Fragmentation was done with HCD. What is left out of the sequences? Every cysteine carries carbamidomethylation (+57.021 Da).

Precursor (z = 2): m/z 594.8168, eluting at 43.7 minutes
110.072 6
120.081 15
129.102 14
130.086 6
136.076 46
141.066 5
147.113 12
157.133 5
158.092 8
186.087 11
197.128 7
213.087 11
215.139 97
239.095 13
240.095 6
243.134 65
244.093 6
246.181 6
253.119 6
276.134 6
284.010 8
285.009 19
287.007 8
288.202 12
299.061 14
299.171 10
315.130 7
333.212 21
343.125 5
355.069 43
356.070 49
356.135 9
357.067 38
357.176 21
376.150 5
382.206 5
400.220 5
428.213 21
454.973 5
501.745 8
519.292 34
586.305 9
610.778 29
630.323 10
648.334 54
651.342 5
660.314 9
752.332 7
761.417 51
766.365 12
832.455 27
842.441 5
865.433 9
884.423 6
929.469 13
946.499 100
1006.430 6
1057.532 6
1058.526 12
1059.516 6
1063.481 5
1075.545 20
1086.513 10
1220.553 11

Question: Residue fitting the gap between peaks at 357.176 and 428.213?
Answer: The step is 71.037; alanine (A) has residue mass 71.037 and matches it.

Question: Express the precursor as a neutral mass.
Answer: Take the m/z, subtract 1.00728, multiply what remains by 2, and you get 1187.619 Da.

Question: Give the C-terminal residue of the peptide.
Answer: K (lysine).

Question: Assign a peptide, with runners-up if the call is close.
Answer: LENAIEWSVK
How sure: firm
Next best: -

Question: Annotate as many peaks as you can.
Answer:
147.11 y1 +K
246.18 y2 +V
333.21 y3 +S
519.29 y4 +W
648.33 y5 +E
761.42 y6 +I
832.46 y7 +A
946.50 y8 +N
1075.55 y9 +E
243.13 b2 +LE
357.18 b3 +N
428.21 b4 +A
129.10 y1-H2O
130.09 y1-NH3
630.32 y5-H2O
929.47 y8-NH3
1057.53 y9-H2O
215.14 a2
400.22 a4
586.31 precursor-NH3²⁺
158.09 internal NA-CO
186.09 internal NA
244.09 internal EN
299.17 internal NAI
315.13 internal ENA

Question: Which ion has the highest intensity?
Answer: Peak m/z 946.499 -> y8: the last 8 residues (NAIEWSVK), charge 1+.

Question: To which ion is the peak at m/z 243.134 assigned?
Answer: The signal at m/z 243.134 corresponds to b2, namely the first 2 residues (LE), charge 1+.

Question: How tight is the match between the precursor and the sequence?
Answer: The calculated m/z comes out at 594.8166, for an error of +0.3 ppm.

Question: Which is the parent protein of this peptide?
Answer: Protein phosphatase methylesterase 1 (PPME1, Q9Y570), residues 208 to 217.